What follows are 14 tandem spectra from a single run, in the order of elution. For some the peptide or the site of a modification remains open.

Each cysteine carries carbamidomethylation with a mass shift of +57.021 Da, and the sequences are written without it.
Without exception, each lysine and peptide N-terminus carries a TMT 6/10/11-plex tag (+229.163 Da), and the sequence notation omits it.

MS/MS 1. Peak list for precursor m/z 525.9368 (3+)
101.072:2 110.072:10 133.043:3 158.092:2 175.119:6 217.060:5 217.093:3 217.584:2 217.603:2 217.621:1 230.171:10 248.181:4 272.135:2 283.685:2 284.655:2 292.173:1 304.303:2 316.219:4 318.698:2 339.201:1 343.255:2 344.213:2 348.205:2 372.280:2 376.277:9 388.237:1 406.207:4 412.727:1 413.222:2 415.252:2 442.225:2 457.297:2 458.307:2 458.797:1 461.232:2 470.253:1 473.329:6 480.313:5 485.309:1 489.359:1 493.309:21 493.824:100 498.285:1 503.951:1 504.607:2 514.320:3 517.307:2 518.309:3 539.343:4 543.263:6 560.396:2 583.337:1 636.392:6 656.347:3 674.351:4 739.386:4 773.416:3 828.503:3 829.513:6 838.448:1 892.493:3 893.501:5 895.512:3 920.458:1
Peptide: GQVCVM(+15.99)IHSGSR 0.90
Assigned peaks: imm(Q) 101.072, imm(H) 110.072, imm(C(cam)) 133.043, y1-NH3+ 158.092, y1+ 175.119, tag ion 230.171, y5++ 272.135, y4+ 406.207, b2+ 415.252, parent-CH4SO+++ 504.607, b3+ 514.320, y5+ 543.263, y6+ 656.347, b4+ 674.351, y7-CH4SO+ 739.386, b5+ 773.416, b6+ 920.458

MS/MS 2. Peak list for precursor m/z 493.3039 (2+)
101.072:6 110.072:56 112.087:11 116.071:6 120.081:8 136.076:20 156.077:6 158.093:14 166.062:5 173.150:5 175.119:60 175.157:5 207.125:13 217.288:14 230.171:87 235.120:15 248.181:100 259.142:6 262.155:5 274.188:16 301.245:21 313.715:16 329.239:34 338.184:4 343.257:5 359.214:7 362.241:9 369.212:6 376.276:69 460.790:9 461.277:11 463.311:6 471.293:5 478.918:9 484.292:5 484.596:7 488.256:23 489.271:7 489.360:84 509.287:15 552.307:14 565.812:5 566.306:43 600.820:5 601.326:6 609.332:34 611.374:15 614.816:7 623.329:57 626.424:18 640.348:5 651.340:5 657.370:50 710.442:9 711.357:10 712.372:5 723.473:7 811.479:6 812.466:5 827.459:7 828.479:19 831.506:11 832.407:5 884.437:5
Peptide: VPANVTR 0.98
Assigned peaks: imm(R-NH3) 112.087, y1-NH3+ 158.093, y1+ 175.119, tag ion 230.171, y2-NH3+ 259.142, a1+ 301.245, b1+ 329.239, b4+ 611.374, y6-NH3+ 640.348, y6+ 657.370, b5+ 710.442

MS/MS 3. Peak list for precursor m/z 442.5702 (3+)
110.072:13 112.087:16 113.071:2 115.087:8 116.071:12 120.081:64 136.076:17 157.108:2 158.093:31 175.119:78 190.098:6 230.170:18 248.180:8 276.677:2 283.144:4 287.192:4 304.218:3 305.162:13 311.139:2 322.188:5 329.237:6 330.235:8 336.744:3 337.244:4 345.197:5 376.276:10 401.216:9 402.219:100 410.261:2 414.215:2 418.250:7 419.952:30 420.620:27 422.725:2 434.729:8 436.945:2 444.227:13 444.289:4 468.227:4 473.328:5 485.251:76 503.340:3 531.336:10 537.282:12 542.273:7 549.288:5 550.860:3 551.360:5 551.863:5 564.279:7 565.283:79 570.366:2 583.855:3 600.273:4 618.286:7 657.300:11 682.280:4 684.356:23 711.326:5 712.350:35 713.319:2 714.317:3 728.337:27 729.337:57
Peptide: STIIGESM(+15.99)SR 0.90
Assigned peaks: imm(R-NH3) 112.087, y1-H2O+ 157.108, y1-NH3+ 158.093, y1+ 175.119, tag ion 230.170, b2+ 418.250, a3+ 503.340, b3+ 531.336, y6-CH4SO+ 618.286, y6+ 682.280

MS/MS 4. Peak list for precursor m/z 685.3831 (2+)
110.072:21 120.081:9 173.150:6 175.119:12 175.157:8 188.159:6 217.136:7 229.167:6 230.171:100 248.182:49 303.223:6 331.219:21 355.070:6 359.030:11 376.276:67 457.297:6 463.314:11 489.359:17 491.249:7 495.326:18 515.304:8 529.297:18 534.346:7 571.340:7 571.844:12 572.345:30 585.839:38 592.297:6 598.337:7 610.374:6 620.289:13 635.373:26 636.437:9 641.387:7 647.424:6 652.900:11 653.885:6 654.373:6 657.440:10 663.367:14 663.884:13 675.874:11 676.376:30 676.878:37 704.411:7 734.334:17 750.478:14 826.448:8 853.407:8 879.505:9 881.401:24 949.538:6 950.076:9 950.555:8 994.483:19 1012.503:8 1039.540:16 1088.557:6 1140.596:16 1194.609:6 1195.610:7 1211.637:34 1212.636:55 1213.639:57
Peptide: TCENFIK 0.99
Assigned peaks: imm(F) 120.081, tag ion 230.171, a1+ 303.223, b1+ 331.219, y1+ 376.276, y2+ 489.359, b2+ 491.249, a3+ 592.297, b3+ 620.289, y3+ 636.437, parent-H2O++ 676.376, parent-NH3++ 676.878, b4+ 734.334, y4+ 750.478, a5+ 853.407, y5+ 879.505, b5+ 881.401, b6+ 994.483, y6+ 1039.540

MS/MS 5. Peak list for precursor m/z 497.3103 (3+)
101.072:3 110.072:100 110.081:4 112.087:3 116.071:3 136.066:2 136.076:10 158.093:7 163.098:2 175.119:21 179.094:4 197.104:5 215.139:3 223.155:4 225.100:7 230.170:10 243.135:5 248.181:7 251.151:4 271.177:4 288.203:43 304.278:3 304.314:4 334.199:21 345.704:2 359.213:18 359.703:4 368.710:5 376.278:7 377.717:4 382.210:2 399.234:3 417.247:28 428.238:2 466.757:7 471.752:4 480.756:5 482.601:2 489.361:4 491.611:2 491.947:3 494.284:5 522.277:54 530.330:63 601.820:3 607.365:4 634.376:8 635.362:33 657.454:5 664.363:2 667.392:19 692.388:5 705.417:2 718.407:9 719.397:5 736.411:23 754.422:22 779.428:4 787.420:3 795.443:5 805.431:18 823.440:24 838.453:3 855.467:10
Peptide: VAYAAQPALK 0.75
Assigned peaks: imm(Q) 101.072, imm(Y) 136.076, tag ion 230.170, y1+ 376.278, y2+ 489.361, b4+ 634.376, y4+ 657.454, b5+ 705.417
Further peaks fit a co-eluting peptide: EYLTSHLEIR (3+, m/z 497.28): y1+ 175.119, y2+ 288.203, y3+ 417.247, b2+ 522.277, y4+ 530.330, b3+ 635.362, y5+ 667.392, b4+ 736.411, y6+ 754.422, b5+ 823.440, y7+ 855.467

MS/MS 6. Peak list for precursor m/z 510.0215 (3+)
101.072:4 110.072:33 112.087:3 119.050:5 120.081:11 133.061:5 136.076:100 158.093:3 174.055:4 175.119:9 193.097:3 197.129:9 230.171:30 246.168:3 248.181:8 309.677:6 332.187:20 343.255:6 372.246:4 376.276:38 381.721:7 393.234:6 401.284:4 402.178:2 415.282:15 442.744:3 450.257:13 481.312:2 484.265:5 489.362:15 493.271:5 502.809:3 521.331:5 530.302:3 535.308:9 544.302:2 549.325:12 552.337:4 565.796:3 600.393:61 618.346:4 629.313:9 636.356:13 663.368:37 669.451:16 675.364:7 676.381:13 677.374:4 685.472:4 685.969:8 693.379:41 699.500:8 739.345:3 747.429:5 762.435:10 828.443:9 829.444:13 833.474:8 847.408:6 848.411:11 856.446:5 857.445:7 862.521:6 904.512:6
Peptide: KLEPILK 0.90
Assigned peaks: tag ion 230.171, y1+ 376.276, b3++ 415.282, y2+ 489.362, y4+ 699.500

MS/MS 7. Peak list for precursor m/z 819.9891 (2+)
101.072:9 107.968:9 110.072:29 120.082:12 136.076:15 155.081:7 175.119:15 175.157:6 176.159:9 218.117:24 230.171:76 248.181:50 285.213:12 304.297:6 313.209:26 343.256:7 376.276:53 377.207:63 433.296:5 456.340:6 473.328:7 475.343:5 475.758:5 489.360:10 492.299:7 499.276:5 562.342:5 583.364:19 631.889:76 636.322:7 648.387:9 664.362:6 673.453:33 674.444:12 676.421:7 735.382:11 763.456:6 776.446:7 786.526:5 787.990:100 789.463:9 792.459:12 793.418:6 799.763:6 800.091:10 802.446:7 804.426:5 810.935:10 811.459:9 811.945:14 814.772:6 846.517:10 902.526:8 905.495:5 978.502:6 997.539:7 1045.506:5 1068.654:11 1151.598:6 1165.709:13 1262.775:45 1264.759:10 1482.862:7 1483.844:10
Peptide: M(+15.99)PPPANLPSLK 0.99
Assigned peaks: tag ion 230.171, y1+ 376.276, b1+ 377.207, y2+ 489.360, y9++ 583.364, y10++ 631.889, y4+ 673.453, y5+ 786.526, parent-CH4SO++ 787.990, parent-NH3++ 811.459, b7-CH4SO+ 902.526, y8+ 1068.654, y9+ 1165.709, y10+ 1262.775

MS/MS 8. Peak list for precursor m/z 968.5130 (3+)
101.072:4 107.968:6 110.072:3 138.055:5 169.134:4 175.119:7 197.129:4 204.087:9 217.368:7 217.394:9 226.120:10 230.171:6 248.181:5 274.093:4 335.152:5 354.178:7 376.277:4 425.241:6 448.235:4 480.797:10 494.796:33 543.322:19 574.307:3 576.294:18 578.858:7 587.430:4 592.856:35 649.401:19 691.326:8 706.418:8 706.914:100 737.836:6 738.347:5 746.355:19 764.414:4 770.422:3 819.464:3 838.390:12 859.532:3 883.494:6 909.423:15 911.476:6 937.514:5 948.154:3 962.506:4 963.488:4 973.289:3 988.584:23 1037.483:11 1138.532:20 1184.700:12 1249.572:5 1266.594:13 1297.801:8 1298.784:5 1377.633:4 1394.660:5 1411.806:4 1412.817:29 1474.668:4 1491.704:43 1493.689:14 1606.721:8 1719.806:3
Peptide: KANSEPVLDPQQTQAFDQLCR 0.99
Assigned peaks: imm(Q) 101.072, internal-PV-CO 169.134, y1+ 175.119, internal-PV 197.129, internal-PQ 226.120, tag ion 230.171, y2+ 335.152, internal-PQQ 354.178, internal-PVLD 425.241, y3+ 448.235, b5++ 494.796, b6++ 543.322, y4+ 576.294, b1+ 587.430, b7++ 592.856, b8++ 649.401, y5+ 691.326, b9++ 706.914, y12-NH3++ 737.836, y12++ 746.355, b11++ 819.464, y6+ 838.390, b4+ 859.532, b12++ 883.494, y7+ 909.423, parent-H2O+++ 962.506, b5+ 988.584, y8+ 1037.483, y9+ 1138.532, b7+ 1184.700, y10-NH3+ 1249.572, y10+ 1266.594, b8+ 1297.801, y11-NH3+ 1377.633, y11+ 1394.660, b9+ 1412.817, y12-NH3+ 1474.668, y12+ 1491.704, y13+ 1606.721, y14+ 1719.806

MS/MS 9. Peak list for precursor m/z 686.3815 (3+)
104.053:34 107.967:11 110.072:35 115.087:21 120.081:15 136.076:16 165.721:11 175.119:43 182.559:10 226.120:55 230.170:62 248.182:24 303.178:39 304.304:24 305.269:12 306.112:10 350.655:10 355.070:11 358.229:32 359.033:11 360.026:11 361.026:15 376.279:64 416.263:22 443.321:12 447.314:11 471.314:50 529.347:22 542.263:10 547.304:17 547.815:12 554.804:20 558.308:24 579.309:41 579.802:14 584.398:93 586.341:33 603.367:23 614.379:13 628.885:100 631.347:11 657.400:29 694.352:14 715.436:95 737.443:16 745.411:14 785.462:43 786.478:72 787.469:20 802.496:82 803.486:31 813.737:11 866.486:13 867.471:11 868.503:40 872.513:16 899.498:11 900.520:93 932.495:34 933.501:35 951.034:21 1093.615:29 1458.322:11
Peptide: QLIMANPQM(+15.99)QQLIQR 0.99
Assigned peaks: imm(M) 104.053, y1+ 175.119, internal-PQ 226.120, tag ion 230.170, y2+ 303.178, b1+ 358.229, y3+ 416.263, a2+ 443.321, b2+ 471.314, y4+ 529.347, y9++ 579.309, b3+ 584.398, y5+ 657.400, b4+ 715.436, y6+ 785.462, b5+ 786.478, y7-CH4SO+ 868.503, b6+ 900.520, y7+ 932.495, y7+ isotope 933.501, y9-CH4SO+ 1093.615

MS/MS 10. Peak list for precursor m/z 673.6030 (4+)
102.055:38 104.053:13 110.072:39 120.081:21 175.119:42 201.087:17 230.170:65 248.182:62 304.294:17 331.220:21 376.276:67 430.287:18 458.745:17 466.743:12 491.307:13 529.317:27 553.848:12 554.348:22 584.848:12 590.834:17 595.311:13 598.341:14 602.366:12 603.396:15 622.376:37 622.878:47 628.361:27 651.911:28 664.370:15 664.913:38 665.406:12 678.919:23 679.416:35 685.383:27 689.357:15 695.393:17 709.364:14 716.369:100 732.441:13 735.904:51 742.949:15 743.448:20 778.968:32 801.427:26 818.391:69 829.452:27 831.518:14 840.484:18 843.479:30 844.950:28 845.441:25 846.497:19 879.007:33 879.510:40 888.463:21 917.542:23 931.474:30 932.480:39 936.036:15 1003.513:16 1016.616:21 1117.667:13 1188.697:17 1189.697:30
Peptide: LEEDISSSMTNSTAASRPPVTLR 0.90
Assigned peaks: imm(E) 102.055, imm(M) 104.053, y1+ 175.119, tag ion 230.170, y11++ 584.848, y12++ 628.361, y6-NH3+ 665.406, y13++ 685.383, b4+ 716.369, y14++ 735.904, y15++ 801.427, b5+ 829.452, y16++ 844.950, y17++ 888.463, b7+ 1003.513

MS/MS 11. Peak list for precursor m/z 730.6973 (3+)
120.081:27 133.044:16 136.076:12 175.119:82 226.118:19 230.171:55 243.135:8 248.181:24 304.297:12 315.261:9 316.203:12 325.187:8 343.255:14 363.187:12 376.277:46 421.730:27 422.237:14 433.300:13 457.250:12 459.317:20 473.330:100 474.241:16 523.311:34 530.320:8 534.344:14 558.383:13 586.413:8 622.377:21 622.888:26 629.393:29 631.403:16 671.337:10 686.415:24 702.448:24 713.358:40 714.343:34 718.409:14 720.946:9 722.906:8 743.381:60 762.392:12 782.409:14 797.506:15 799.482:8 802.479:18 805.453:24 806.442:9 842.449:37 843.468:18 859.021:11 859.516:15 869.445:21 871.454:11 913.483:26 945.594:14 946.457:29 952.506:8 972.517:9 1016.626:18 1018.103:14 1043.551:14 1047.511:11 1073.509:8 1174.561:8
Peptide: EDPTAVACTFSCVM(+15.99)K 0.99
Assigned peaks: imm(F) 120.081, imm(C(cam)) 133.044, tag ion 230.171, y1+ 376.277, y2-CH4SO+ 459.317, b2+ 474.241, y2+ 523.311, y3-CH4SO+ 558.383, y3+ 622.377, y4-CH4SO+ 718.409, b5+ 743.381, y4+ 782.409, b6+ 842.449, y5+ 869.445, b7+ 913.483, b8+ 1073.509, b9+ 1174.561

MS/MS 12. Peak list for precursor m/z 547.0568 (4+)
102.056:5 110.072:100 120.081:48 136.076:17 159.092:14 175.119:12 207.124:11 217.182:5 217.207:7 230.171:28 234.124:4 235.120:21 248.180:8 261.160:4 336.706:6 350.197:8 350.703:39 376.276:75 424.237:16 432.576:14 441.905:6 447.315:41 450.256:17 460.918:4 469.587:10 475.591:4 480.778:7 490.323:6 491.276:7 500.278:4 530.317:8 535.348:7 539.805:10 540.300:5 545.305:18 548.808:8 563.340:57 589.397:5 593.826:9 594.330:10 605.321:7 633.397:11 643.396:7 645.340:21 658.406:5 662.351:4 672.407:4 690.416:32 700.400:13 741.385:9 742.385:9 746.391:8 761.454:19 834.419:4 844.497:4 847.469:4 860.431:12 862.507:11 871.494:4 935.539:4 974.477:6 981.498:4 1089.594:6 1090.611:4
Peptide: GYLHFLEPHTAGWAK 0.99
Assigned peaks: imm(E) 102.056, imm(H) 110.072, imm(F) 120.081, imm(Y) 136.076, imm(W) 159.092, internal-PH-CO 207.124, tag ion 230.171, internal-PH 235.120, internal-FL 261.160, b4++ 350.703, y1+ 376.276, b5++ 424.237, b9+++ 441.905, y2+ 447.315, b2+ 450.256, b10+++ 475.591, b6++ 480.778, y7-H2O++ 491.276, y7++ 500.278, a3+ 535.348, y8-H2O++ 539.805, y8-NH3++ 540.300, b7++ 545.305, y8++ 548.808, b3+ 563.340, b8++ 593.826, b8++ isotope 594.330, y3+ 633.397, b9++ 662.351, y4-H2O+ 672.407, y4+ 690.416, b4+ 700.400, y5+ 761.454, y6-H2O+ 844.497, b5+ 847.469, y6+ 862.507, b7+ 1089.594

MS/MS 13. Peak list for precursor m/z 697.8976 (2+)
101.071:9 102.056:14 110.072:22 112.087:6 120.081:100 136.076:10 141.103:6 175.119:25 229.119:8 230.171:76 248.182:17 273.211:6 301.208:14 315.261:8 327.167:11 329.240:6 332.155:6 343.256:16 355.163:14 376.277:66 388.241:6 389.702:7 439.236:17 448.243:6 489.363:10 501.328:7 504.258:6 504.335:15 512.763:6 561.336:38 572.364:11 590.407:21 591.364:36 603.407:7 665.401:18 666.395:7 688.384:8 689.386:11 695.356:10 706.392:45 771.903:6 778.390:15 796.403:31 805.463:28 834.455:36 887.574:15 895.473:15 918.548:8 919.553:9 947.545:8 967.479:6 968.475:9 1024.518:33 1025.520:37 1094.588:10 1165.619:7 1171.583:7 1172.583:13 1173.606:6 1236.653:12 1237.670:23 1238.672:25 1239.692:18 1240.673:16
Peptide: ASLAFDLVSSR 0.99
Assigned peaks: imm(R-NH3) 112.087, imm(F) 120.081, y1+ 175.119, tag ion 230.171, a1+ 273.211, b1+ 301.208, y3-NH3+ 332.155, b2+ 388.241, b3+ 501.328, y5+ 561.336, b4+ 572.364, parent-NH3++ 689.386, b6+ 834.455, a7+ 919.553, b7+ 947.545, y10+ 1094.588

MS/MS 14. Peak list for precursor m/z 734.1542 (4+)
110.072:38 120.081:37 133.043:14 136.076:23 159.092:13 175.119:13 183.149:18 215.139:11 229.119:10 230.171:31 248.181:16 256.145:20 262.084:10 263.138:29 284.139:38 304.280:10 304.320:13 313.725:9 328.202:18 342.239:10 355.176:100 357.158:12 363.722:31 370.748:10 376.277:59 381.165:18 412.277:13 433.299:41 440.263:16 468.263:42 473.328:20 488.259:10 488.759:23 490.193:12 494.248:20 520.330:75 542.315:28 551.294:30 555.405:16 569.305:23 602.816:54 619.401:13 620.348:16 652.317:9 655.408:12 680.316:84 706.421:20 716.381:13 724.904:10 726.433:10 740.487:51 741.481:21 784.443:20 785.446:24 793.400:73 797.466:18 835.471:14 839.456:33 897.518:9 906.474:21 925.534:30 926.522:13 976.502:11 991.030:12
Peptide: SPQLAAQPSTYLAVAEELESVSGK 0.90
Assigned peaks: imm(Y) 136.076, tag ion 230.171, y1+ 376.277, y2+ 433.299, y3+ 520.330, b3+ 542.315, y4+ 619.401, b4+ 655.408, y5+ 706.421, b5+ 726.433, b6+ 797.466, y6+ 835.471, b7+ 925.534

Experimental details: Species sampled: Rattus norvegicus. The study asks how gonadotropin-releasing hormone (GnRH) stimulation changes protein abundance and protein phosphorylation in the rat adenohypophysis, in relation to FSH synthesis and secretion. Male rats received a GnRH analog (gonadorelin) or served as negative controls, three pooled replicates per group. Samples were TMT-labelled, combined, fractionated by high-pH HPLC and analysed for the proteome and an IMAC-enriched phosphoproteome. Conditions of this sample: material: adenohypophysis; multiplexed conditions: negative control and GnRH (gonadorelin) treated. The peptides come from proteins digested with trypsin. The instrument was Q Exactive HF, and the fragmentation method was HCD.